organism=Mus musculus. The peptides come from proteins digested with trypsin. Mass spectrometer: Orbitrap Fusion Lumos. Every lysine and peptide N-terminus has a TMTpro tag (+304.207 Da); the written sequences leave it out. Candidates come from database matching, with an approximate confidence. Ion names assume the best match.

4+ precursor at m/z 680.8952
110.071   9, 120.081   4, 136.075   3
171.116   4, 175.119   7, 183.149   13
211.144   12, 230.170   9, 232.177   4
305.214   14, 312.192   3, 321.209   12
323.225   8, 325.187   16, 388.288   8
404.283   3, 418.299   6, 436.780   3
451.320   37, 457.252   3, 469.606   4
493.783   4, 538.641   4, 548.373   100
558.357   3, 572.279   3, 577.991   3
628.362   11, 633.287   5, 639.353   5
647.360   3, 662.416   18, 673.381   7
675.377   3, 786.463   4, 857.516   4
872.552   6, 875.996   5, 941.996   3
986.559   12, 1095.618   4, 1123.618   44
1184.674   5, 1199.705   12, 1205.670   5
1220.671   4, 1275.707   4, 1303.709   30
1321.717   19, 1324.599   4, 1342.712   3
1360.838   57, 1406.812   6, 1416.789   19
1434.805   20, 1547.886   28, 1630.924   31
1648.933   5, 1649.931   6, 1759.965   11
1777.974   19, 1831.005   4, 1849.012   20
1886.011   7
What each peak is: 451.32 -> y1, 548.37 -> y2, 662.42 -> y3, 872.55 -> y5, 436.78 -> y5++, 857.52 -> b5, 986.56 -> b6, 493.78 -> b6++, 1123.62 -> b7, 1220.67 -> b8, 1321.72 -> b9, 1434.81 -> b10, 1547.89 -> b11, 1648.93 -> b12, 1777.97 -> b13, 1849.01 -> b14, 1303.71 -> b9-H2O, 1416.79 -> b10-H2O, 1630.92 -> b12-H2O, 1759.97 -> b13-H2O, 1831.01 -> b14-H2O, 1095.62 -> a7, 1406.81 -> a10, 183.15 -> int(PL-CO), 211.14 -> int(PL), 312.19 -> int(PTL), 325.19 -> int(PLN), 110.07 -> immonium H, 305.21 -> whole tag, 1649.93 -> b12 isotope
Putative IDs:
1. RVAPEEHPTLLTEAPLNPK - 99%
Theoretical neutral mass: 2719.5518 Da; Precursor mass error: -0.0 ppm; Bond coverage: 13 of 18; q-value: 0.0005; Measured neutral mass: 2719.552 Da; Peptide ends: one end was not made by the enzyme; Order not fixed by the main ion series: R1-E5, P15-L16